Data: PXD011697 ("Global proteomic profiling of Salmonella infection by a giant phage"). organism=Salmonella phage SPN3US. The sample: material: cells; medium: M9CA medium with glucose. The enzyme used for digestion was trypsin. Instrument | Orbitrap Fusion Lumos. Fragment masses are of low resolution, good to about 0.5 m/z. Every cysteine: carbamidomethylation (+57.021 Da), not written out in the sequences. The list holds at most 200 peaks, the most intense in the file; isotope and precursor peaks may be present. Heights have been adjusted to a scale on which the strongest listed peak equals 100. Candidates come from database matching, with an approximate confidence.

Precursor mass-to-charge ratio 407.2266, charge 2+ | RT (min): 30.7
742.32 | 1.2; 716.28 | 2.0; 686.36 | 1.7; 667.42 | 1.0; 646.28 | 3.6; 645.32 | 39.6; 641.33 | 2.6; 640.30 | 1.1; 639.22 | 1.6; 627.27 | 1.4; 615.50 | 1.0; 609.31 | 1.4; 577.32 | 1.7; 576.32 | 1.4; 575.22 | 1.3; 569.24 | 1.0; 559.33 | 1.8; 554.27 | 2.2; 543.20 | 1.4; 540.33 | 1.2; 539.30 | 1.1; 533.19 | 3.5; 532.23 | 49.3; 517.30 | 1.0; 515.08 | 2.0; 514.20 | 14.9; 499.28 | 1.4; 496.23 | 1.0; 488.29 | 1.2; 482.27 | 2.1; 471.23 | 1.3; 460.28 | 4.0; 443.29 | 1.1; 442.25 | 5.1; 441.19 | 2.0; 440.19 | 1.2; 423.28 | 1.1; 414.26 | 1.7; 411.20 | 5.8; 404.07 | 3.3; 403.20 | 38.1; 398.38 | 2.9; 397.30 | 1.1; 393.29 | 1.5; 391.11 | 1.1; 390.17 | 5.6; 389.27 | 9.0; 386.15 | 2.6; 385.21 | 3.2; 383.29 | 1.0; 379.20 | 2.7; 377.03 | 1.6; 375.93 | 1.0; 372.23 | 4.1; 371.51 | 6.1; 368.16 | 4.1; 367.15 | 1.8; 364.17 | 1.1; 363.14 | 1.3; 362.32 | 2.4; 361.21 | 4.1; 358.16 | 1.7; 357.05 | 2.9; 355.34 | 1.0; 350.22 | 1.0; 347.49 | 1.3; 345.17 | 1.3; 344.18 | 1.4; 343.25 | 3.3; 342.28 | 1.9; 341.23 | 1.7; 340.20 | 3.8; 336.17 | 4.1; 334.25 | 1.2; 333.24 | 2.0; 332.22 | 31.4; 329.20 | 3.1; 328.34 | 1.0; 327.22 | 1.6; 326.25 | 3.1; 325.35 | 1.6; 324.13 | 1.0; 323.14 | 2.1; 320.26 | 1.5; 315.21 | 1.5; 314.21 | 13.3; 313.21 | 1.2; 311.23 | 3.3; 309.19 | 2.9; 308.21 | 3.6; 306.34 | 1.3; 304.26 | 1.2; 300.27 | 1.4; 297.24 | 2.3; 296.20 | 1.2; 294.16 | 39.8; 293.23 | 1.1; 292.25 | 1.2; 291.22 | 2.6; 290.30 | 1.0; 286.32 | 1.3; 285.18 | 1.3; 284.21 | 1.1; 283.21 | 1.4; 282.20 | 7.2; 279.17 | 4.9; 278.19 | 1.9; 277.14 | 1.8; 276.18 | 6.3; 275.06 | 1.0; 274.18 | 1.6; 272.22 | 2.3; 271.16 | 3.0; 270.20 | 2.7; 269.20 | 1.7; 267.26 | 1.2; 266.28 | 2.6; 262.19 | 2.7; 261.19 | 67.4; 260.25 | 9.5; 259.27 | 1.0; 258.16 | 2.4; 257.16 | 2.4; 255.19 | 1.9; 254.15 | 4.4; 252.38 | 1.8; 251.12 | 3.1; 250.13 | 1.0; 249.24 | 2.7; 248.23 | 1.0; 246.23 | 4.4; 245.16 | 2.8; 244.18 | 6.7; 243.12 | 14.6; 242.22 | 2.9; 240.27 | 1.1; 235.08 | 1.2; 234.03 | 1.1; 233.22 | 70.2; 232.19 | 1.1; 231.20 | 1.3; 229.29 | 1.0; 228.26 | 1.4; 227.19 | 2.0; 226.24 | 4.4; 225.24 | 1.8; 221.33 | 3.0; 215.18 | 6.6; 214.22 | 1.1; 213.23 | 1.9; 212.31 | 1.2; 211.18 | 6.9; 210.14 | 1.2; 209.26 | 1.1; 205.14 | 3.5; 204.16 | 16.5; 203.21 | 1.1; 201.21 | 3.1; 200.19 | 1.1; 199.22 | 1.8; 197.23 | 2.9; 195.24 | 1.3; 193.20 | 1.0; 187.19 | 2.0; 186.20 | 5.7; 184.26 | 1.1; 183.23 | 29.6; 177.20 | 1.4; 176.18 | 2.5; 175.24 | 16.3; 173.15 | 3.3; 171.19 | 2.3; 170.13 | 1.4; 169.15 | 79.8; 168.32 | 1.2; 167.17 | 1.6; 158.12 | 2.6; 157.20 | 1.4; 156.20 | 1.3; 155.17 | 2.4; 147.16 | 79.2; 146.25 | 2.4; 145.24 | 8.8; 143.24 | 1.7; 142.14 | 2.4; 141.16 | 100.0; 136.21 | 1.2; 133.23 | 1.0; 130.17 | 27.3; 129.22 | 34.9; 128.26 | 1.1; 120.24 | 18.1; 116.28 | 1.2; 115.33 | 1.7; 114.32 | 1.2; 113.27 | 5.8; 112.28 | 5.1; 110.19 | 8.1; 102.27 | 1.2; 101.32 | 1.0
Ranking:
1. [+26.0157]-AAIEAAGGK (confidence 0.85)
Calculated mass: 812.4392 Da
Bond coverage: 7 of 8
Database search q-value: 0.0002
Order taken from the database: A1-A2
Labelled peaks: 147.16 (y1), 204.16 (y2), 261.19 (y3), 332.22 (y4), 403.20 (y5), 532.23 (y6), 645.32 (y7), 169.15 (b2), 282.20 (b3), 411.20 (b4), 482.27 (b5), 129.22 (y1-H2O), 243.12 (y3-H2O), 514.20 (y6-H2O), 141.16 (a2), 314.21 (y4-H2O or y7-H2O²⁺), 404.07 (y5 13C), 515.08 (y6-H2O 13C), 533.19 (y6 13C), 646.28 (y7 13C)